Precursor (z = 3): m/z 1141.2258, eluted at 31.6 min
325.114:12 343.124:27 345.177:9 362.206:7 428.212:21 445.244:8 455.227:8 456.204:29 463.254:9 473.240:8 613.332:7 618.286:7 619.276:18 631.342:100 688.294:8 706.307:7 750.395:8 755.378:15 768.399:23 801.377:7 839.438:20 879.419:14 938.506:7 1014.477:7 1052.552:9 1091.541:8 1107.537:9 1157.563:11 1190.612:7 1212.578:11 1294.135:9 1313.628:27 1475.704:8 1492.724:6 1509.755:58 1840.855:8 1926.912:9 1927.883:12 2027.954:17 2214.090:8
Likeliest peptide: QSSGLYSLSSVVSVTSSS[Formyl]QPVTC[Carbamidomethyl]NVAHPATNTK
Conf.: 0.10
Other contenders: QSSGLYSLSSVVSVTSS[Formyl]SQPVTC[Carbamidomethyl]NVAHPATNTK 0.10; QSSGLYSLSSVVSVTS[Formyl]SSQPVTC[Carbamidomethyl]NVAHPATNTK 0.10
These differ only in where the modification sits.
Measured neutral mass: 3420.656 Da
Explained peaks for the first candidate: {"362.206": "y3", "463.254": "y4", "631.342": "y6", "768.399": "y7", "839.438": "y8", "938.506": "y9", "1052.552": "y10", "1212.578": "y11", "1313.628": "y12", "1509.755": "y14", "755.378": "y14++", "1926.912": "y18", "2027.954": "y19", "1014.477": "y19++", "1107.537": "y21++", "473.240": "b5", "345.177": "y3-NH3", "445.244": "y4-H2O", "613.332": "y6-H2O", "750.395": "y7-H2O", "1492.724": "y14-NH3", "343.124": "b4-NH3", "455.227": "b5-H2O", "456.204": "b5-NH3", "618.286": "b6-H2O", "619.276": "b6-NH3", "706.307": "b7-NH3", "1091.541": "b11-H2O", "1190.612": "b12-H2O"}

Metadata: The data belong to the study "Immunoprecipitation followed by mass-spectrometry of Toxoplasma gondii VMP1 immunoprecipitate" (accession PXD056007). Source organism: Toxoplasma gondii RH. The study identifies interaction partners of the Toxoplasma gondii protein VMP1. Anti-HA immunoprecipitates from parasites expressing auxin-degradable, HA-tagged VMP1 (not treated with auxin) were compared with immunoprecipitates from the untagged parental line, in three experiments each. Sample conditions: strain: RH TIR1; material: tachyzoites grown in human foreskin fibroblasts; genotype: VMP1 auxin-inducible degron, HA-tagged; treatment: no auxin (IAA); time: 48 h post-infection; extract: anti-HA immunoprecipitate. The sample was digested using trypsin. These are HCD spectra acquired on Q Exactive HF.